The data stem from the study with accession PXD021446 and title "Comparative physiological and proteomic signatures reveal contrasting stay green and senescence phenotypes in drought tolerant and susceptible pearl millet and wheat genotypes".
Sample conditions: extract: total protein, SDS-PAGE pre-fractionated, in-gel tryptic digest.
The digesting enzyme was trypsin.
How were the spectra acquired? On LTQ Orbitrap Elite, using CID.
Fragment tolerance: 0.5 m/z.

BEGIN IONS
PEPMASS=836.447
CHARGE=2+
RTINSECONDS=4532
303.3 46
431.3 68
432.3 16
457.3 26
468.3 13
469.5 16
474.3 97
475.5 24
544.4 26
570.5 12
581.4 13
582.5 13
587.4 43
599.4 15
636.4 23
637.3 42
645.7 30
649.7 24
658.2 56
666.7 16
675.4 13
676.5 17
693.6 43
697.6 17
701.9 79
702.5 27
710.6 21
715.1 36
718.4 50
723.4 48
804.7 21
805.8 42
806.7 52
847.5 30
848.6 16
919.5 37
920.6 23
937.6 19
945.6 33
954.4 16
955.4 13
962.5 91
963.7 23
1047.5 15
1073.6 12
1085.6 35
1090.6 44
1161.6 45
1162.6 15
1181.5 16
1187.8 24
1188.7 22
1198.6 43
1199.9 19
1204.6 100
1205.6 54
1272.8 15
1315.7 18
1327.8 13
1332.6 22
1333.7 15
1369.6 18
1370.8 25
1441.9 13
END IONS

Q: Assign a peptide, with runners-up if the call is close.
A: LLIQNQDEMIK[Carbamyl]AGR (fairly high)

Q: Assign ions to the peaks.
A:
303.3,y3 +AGR
474.3,y4 +K[Carbamyl]
587.4,y5 +I
718.4,y6 +M
847.5,y7 +E
962.5,y8 +D
1090.6,y9 +Q
1204.6,y10 +N
1332.6,y11 +Q
723.4,y12^2+ +I
468.3,b4
954.4,b8
1085.6,b9 +M
1198.6,b10 +I
1369.6,b11 +K[Carbamyl]
457.3,y4-NH3
1181.5,b10-NH3
848.6,y7 isotope
963.7,y8 isotope
1205.6,y10 isotope
1333.7,y11 isotope